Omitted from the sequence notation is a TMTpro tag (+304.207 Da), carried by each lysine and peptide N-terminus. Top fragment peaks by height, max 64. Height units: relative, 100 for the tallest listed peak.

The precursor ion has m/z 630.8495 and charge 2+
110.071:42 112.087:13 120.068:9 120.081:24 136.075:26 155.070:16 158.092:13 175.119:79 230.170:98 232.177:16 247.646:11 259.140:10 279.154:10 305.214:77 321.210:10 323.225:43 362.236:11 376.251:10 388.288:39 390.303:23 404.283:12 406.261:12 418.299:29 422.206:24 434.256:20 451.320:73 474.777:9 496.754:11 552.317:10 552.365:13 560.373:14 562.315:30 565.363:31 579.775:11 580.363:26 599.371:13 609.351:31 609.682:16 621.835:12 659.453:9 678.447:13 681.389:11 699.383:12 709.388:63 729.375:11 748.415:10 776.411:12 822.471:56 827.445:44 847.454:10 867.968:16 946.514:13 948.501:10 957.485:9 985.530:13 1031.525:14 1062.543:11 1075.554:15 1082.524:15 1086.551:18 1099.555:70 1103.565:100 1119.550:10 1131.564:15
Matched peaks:
  175.119 y1 +R
  552.317 y4 +LYT
  699.383 y5 +F
  827.445 y6 +Q
  434.256 b1 +E
  562.315 b2 +Q
  709.388 b3 +F
  822.471 b4 +L
  985.530 b5 +Y
  158.092 y1-NH3
  259.140 y2-NH3
  422.206 y3-NH3
  406.261 a1
  681.389 a3
  621.835 parent-H2O 2+
  112.087 imm(R-NH3)
  120.081 imm(F)
  136.075 imm(Y)
  305.214 whole tag
Rank 1: EQFLYTR
P(correct): 0.98
Mods: only the fixed ones
Monoisotopic mass: 1259.6835 Da
Precursor error: +0.8 ppm
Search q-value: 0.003
Taxon: Mus musculus
Neutral mass: 1259.684 Da

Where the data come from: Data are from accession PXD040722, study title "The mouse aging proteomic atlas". Source organism: Mus musculus. Sample details: strain: C57BL/6J; genotype: wild type; mixed in run: ages 6, 15, 24 and 30 months. The peptides come from proteins digested with trypsin. Note that the instrument was Orbitrap Fusion Lumos.